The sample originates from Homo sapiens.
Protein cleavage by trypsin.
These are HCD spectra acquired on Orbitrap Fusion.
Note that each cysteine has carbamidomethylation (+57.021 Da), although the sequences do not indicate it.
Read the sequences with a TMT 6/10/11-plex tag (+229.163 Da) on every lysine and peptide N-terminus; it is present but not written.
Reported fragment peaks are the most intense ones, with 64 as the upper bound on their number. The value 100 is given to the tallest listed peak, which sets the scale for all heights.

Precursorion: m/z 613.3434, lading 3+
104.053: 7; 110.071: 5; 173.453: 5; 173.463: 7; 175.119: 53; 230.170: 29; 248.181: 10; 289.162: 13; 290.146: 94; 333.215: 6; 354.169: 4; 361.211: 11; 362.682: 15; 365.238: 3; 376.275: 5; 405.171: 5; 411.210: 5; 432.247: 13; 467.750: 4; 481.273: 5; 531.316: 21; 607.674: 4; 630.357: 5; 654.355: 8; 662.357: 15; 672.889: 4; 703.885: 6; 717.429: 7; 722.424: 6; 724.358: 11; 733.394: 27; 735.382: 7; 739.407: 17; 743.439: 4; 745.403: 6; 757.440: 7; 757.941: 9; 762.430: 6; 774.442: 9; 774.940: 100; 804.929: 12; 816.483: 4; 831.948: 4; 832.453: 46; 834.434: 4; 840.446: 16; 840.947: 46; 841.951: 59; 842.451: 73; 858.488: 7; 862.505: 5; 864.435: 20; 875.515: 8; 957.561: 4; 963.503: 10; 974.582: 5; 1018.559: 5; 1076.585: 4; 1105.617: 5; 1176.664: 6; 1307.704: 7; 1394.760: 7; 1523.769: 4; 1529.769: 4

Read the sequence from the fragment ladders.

Charge 3+ and m/z 613.3434 put the neutral mass of the precursor at 1837.008 Da.

Here is the y series, read from the C-terminus and starting from water plus a proton (19.018):
y1 175.119: +156.101 = R
y2 290.146: +115.027 = D
y3 405.171: +115.025 = D
y4 762.430: +357.259 = K(+229.16)
y5 875.515: +113.085 = L/I
y6 974.582: +99.067 = V
y7 1105.617: +131.035 = M
y8 1176.664: +71.047 = A
y9 1307.704: +131.040 = M
Spacing between the final y ion and MH+: 530.31 = an unassigned stretch

Starting from a proton (1.007), the b series reads from the N-terminus:
b1 361.211: +360.204 = M with the terminal +229.16
b2 432.247: +71.036 = A
b3 531.316: +99.069 = V
b4 662.357: +131.041 = M
b5 733.394: +71.037 = A
b6 864.435: +131.041 = M
b7 963.503: +99.068 = V
b8 1076.585: +113.082 = L/I

The peptide in the match is MAVMAMVIKDDR, at 1837.003 Da by calculation. Caveat: nothing in these steps tells L from I.

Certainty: firm, 99%
Peak assignments:
- 175.119: y1
- 290.146: y2
- 405.171: y3
- 762.430: y4
- 875.515: y5
- 974.582: y6
- 1105.617: y7
- 1176.664: y8
- 1307.704: y9
- 654.355: y9++
- 703.885: y10++
- 739.407: y11++
- 361.211: b1
- 432.247: b2
- 531.316: b3
- 662.357: b4
- 733.394: b5
- 864.435: b6
- 963.503: b7
- 1076.585: b8
- 717.429: b9++
- 774.940: b10++
- 832.453: b11++
- 745.403: y4-NH3
- 858.488: y5-NH3
- 957.561: y6-NH3
- 333.215: a1
- 104.053: imm M
- 230.170: tag ion